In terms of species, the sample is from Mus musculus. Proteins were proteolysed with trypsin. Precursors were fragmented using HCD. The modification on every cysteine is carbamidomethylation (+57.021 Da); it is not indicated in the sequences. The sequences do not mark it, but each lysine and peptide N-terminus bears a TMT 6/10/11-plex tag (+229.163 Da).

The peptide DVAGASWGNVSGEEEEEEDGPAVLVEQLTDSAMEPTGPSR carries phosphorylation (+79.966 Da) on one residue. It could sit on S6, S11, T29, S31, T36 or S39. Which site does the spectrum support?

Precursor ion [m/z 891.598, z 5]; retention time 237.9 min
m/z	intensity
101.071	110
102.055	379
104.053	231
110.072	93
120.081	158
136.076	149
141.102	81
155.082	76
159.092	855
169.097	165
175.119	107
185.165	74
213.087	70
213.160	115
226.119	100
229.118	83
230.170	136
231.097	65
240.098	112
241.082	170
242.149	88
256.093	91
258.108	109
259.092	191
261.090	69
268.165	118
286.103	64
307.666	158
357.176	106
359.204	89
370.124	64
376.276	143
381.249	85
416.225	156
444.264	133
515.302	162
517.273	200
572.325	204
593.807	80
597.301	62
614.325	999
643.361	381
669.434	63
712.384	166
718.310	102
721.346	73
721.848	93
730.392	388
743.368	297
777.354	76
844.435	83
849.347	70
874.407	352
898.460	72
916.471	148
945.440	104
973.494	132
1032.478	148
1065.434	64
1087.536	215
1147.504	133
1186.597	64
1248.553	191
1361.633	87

The site that agrees with b6 at 730.392, b7 at 916.471 and b9 at 1087.536 is S11 and not S6. S11 accounts for y12 at 1248.553 and y13 at 1361.633, which T29 cannot do. Localization to S11 is in line with y11 at 1147.504, y12 at 1248.553 and y13 at 1361.633; localization to S31 is not. With the modification at S11, the peptide reads DVAGASWGNVS(+79.97)GEEEEEEDGPAVLVEQLTDSAMEPTGPSR.

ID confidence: 99%
What each peak is: y6 614.325, imm W 159.092, b6 730.392, b5 643.361, imm E 102.055, y8 874.407, y7 743.368, imm M 104.053, b9 1087.536, b4 572.325, y5 517.273, y12 1248.553, EE internal 259.092, EE-H2O internal 241.082, b6-H2O 712.384, PA internal 169.097, b3 515.302, y6++ 307.666, y4 416.225, b7 916.471, y10 1032.478, tag ion 230.170, b2 444.264, y11 1147.504, b8 973.494, PAV internal 268.165, VL internal 213.160, EQ-H2O internal 240.098, imm Q 101.071, EQ internal 258.108, y1 175.119, VEQ internal 357.176, y9 945.440, GPA internal 226.119, y3 359.204, QL internal 242.149, y13 1361.633, PAVL internal 381.249, VE internal 229.118, PA-CO internal 141.102, GP internal 155.082, VL-CO internal 185.165, b7-H2O 898.460, ME internal 261.090, EE-CO internal 231.097, b10 1186.597, y6-NH3 597.301